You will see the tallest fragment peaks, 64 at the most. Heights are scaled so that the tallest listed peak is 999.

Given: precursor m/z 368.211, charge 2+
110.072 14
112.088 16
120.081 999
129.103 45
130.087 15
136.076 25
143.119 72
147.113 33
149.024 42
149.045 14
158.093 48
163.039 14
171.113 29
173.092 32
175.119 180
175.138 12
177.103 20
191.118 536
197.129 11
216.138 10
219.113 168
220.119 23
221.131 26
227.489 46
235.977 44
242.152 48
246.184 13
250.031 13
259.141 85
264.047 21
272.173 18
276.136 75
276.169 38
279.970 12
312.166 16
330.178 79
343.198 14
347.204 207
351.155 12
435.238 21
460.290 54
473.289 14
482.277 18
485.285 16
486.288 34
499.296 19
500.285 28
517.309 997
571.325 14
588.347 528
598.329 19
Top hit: FAGIATR
Confidence: 0.98
Alternative assignments: none found
PTMs: none; Molecular formula: C33H54N10O9; Calculated mass: 734.4075 Da
Annotation:
m/z 112.088: imm(R-NH3)
m/z 120.081: imm(F)
m/z 143.119: int GI-CO
m/z 158.093: y1-NH3
m/z 171.113: int GI
m/z 173.092: int AT
m/z 175.119: y1
m/z 191.118: a2
m/z 219.113: b2
m/z 220.119: b2 M+1
m/z 242.152: int AGI
m/z 259.141: y2-NH3
m/z 276.136: b3
m/z 276.169: y2
m/z 330.178: y3-NH3
m/z 343.198: int GIAT
m/z 347.204: y3
m/z 460.290: y4
m/z 499.296: y5-H2O
m/z 500.285: y5-NH3
m/z 517.309: y5
m/z 571.325: y6-NH3
m/z 588.347: y6

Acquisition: Protease: trypsin. Fragmentation by HCD; spectra measured on Q Exactive HF.